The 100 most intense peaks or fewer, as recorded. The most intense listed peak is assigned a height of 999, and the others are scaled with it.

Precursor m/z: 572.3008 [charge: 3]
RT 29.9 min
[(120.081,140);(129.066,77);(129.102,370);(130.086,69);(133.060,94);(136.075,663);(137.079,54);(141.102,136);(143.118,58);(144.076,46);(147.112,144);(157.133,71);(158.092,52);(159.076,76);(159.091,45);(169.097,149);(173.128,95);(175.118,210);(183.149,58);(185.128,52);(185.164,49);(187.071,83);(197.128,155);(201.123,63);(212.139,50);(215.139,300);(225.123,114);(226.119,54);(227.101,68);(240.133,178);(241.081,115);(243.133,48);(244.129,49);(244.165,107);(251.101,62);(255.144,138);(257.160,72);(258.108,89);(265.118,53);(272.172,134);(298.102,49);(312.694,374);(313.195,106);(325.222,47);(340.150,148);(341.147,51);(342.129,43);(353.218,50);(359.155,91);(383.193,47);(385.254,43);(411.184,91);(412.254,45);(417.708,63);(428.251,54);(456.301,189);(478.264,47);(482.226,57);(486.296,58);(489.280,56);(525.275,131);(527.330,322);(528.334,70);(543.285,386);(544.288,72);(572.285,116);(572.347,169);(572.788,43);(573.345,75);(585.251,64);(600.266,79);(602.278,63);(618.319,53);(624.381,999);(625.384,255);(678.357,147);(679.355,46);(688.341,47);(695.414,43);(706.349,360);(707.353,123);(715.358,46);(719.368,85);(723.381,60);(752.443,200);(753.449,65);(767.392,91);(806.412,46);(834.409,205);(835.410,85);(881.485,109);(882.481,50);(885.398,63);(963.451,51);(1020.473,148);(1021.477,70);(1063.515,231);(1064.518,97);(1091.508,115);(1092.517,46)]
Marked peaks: 624.381 (y6); 136.075 (imm. Y); 543.285 (b4); 312.694 (y6++); 706.349 (b5); 527.330 (y5); 215.139 (internal-IE-CO); 625.384 (y6 iso1); 1063.515 (a9); 175.118 (y1); 834.409 (b6); 752.443 (y8); 240.133 (internal-APA); 169.097 (internal-AP); 1020.473 (b8); 678.357 (a5); 255.144 (y2-NH3); 141.102 (internal-AP-CO); 272.172 (y2); 525.275 (b4-H2O); 707.353 (b5 iso1); 1091.508 (b9); 225.123 (internal-IE-H2O); 881.485 (y9); 313.195 (y6++ iso1); 1064.518 (a9 iso1); 258.108 (internal-QE); 835.410 (b6 iso1); 187.071 (internal-EG); 129.066 (internal-GA); 159.076 (internal-EG-CO); 544.288 (b4 iso1); 157.133 (internal-AI-CO); 528.334 (y5 iso1); 1021.477 (b8 iso1); 753.449 (y8 iso1); 417.708 (b6++); 251.101 (internal-SY); 482.226 (b7++); 137.079 (imm. Y iso1); 226.119 (internal-GAP); 158.092 (y1-NH3); 185.128 (internal-AI); 963.451 (b7); 353.218 (internal-PAAI); 882.481 (y9 iso1); 243.133 (internal-IE); 688.341 (b5-H2O); 806.412 (a6); 1092.517 (b9 iso1); 679.355 (a5 iso1); 695.414 (y7); 385.254 (y3)
Suggested sequence: (cam)-RIESYQEGAPAAIPR 55% / RIE(cam)SYQEGAPAAIPR 15% / other 30%
Localization is not certain.

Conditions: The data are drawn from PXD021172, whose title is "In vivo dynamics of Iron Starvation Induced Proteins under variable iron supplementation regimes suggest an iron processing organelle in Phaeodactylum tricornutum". Organism of origin: Phaeodactylum tricornutum. Cleavage enzyme: trypsin. Instrument: Q Exactive Plus.